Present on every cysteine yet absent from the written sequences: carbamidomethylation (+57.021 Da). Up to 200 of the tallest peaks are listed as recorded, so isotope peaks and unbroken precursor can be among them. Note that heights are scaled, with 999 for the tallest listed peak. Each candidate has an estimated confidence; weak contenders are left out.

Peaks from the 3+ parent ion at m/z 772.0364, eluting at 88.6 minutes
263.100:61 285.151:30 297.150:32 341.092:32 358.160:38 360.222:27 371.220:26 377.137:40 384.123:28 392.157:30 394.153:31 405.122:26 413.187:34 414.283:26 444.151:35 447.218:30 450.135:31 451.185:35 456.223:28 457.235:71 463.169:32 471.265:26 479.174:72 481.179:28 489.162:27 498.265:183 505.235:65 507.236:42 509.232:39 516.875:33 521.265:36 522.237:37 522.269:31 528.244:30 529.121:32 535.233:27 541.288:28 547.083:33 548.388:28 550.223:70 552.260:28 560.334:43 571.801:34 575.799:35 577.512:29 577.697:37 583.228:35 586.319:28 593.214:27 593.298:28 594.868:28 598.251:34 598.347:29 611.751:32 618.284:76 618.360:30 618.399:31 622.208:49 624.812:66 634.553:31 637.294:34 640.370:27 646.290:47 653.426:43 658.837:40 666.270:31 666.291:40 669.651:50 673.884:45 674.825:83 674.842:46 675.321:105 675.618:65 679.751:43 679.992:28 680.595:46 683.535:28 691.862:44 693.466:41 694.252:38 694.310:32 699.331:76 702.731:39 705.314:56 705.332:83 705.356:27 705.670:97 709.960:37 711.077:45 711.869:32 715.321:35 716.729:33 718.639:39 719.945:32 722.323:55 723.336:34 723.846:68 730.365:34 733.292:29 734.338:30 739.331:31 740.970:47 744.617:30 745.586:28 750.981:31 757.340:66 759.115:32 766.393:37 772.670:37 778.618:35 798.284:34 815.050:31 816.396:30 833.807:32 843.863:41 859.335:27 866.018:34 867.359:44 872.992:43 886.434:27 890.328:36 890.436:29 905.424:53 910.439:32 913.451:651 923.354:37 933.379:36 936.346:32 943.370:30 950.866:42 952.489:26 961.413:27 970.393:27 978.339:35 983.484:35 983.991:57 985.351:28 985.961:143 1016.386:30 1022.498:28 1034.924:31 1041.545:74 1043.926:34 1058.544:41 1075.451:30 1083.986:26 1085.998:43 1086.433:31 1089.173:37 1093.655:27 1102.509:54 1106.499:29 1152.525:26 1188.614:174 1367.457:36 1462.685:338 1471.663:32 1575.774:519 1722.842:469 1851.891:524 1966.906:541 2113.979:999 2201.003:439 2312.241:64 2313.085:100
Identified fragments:
y(4): 498.27
y(7): 816.40
y(8): 913.45
y(9): 1041.55
y(10): 1188.61
y(11)++: 674.83
y(12): 1462.69
y(13): 1575.77
y(14): 1722.84
y(15): 1851.89
y(16): 1966.91
y(17): 2113.98
y(17)+++: 705.33
y(18): 2201.00
y(18)+++: 734.34
b(6): 739.33
y(12)-NH3++: 723.34
internal FD: 263.10
internal FNPP: 456.22
internal SFDE: 479.17
internal FLNC: 535.23
y(11)++ M+1: 675.32
y(17)+++ M+1: 705.67
Best candidate: LSFDEFLNCFKPGFNPPER, probability 99%
Mods: only the fixed ones | Mass error: -0.6 ppm | Matched intensity: 51% | Bond coverage: 13 of 18 | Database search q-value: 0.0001 | Observed mass: 2313.087 Da | Residues the ladder does not order: G13-N15, P16-R19

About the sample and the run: The proteins were cleaved with trypsin. Measured on timsTOF Pro.